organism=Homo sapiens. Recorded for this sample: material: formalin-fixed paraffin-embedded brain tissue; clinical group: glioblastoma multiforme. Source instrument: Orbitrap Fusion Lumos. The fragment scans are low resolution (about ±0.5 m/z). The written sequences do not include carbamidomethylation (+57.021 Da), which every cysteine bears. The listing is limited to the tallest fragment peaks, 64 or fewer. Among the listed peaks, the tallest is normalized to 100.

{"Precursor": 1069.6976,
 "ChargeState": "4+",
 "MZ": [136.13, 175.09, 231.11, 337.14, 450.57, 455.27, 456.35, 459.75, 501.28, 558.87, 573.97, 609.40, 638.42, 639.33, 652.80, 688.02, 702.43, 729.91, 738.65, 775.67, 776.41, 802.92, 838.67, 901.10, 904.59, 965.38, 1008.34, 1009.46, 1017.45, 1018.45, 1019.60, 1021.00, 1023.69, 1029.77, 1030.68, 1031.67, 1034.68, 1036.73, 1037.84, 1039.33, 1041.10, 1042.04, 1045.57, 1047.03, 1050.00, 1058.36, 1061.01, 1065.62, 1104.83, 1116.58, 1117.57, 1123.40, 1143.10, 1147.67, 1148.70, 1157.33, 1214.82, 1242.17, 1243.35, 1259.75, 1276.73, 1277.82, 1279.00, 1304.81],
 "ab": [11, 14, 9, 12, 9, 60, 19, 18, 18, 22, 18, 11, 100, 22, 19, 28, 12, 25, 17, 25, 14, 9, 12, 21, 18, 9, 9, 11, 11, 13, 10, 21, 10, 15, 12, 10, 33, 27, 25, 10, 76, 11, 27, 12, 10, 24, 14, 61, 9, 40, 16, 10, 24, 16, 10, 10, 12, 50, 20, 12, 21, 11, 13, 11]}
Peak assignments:
175.09  y1+
638.42  y6+
775.67  y7+
904.59  y8+
1116.58  y10+
558.87  y10++
609.40  y11++
1304.81  y12+
702.43  y13++
901.10  y16++
1029.77  y18++
1058.36  y19++
1157.33  y21-H3PO4++
1214.82  y22-H3PO4++
1147.67  b10-NH3+
1276.73  b11-NH3+
1061.01  b20-H3PO4++
455.27  a4+
1045.57  p-H3PO4++++
1065.62  p-H2O++++
136.13  immonium Y
639.33  y6+ isotope
1117.57  y10+ isotope
1148.70  b10-NH3+ isotope
1277.82  b11-NH3+ isotope
Candidate peptides:
1) QPQENTTHVEEVTEAGDS[Phospho]EGEQSYFVSTPDEHPGGHDR, very low, 25%
2) QPQENT[Phospho]THVEEVTEAGDSEGEQSYFVSTPDEHPGGHDR, very low, 20%
3) QPQENTT[Phospho]HVEEVTEAGDSEGEQSYFVSTPDEHPGGHDR, very low, 20%
4) QPQENTTHVEEVT[Phospho]EAGDSEGEQSYFVSTPDEHPGGHDR, very low, 15%
From protein: Synemin (SYNM, O15061)
Observed mass: 4274.761 Da